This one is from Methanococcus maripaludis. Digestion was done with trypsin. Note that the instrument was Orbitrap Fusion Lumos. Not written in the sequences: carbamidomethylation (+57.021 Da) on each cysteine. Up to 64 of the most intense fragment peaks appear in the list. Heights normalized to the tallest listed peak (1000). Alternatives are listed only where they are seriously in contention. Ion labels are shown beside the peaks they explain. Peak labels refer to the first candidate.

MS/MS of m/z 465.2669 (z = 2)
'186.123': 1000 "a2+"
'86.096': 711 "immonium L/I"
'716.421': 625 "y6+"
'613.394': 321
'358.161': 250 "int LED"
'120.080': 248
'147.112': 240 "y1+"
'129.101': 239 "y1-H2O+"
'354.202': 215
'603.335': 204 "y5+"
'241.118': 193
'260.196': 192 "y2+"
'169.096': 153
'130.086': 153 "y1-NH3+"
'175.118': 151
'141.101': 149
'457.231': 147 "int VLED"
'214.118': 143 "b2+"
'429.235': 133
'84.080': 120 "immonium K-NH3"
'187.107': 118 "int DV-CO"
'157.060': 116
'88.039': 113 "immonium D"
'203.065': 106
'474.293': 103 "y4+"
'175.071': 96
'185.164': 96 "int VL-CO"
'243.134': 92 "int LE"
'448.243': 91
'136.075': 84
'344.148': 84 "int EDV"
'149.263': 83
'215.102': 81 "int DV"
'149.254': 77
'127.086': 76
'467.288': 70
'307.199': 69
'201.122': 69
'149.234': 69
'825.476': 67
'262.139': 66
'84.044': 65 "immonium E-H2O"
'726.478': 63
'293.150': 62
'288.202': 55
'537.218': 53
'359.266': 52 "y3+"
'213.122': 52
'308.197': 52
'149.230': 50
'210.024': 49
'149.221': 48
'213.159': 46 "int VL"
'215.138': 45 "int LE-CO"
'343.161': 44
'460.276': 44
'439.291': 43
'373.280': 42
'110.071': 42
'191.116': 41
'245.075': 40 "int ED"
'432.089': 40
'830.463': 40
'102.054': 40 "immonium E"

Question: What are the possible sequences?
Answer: {"NVLEDVIK": 0.99}

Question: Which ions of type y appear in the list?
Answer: y1, y2, y3, y4, y5 and y6.

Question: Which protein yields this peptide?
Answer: Cell division protein FtsZ (ftsZ_1, A0A2L1CBH9), residues 103 to 110 (shared; other genes: 1).

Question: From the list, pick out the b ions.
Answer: b2.

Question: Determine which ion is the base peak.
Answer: m/z 186.123 = a2+; the first 2 residues (NV), charge 1+, minus CO.